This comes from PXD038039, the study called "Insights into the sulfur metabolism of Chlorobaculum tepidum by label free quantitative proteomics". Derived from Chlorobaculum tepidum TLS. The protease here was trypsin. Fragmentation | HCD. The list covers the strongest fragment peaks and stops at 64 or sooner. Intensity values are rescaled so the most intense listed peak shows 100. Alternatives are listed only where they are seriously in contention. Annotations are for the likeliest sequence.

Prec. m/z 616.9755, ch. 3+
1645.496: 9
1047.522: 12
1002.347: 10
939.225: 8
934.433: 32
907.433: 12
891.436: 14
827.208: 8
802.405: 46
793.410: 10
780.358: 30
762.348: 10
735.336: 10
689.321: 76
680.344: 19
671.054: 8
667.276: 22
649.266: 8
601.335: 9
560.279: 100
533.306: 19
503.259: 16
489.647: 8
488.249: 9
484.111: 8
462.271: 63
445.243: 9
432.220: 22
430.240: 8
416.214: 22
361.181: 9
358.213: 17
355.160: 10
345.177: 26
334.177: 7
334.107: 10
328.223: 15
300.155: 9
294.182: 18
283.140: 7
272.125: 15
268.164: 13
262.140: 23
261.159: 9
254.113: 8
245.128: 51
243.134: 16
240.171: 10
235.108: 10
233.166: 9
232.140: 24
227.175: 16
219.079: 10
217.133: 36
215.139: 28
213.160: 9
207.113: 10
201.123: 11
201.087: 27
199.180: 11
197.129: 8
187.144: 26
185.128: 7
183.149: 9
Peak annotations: y2 +GR = 232.14, y3 +E = 361.18, y4 +A = 432.22, y5 +A = 503.26, y6 +G = 560.28, y7 +E = 689.32, y8 +I = 802.41, b2 +SF = 235.11, b3 +V = 334.18, b6 +M[Oxidation]AD = 667.28, b7 +I = 780.36, b9 +PG = 934.43, b10 +I = 1047.52, b5-CH4SO = 488.25, b6-H2O = 649.27, b7-H2O = 762.35, a2 = 207.11, int(AAE-H2O) = 254.11, int(IPG) = 268.16, int(AAE) = 272.13, int(ADI) = 300.16, int(M[Oxidation]AD) = 334.11
Candidates, best first:
1. SFVM[Oxidation]ADIPGIIEGAAEGR [99%]
PTMs: oxidation on M4; Molecular formula: C80H129N21O27S; Calculated monoisotopic mass: 1847.9087 Da; Error: -2.2 ppm; Share of listed intensity explained: 43%; Bond coverage: 12 of 17; From protein: GTPase Obg (obg, Q8KAF0); Observed mass: 1847.905 Da; Residues the ladder does not order: S1-F2, M4-D6, P8-G9, G17-R18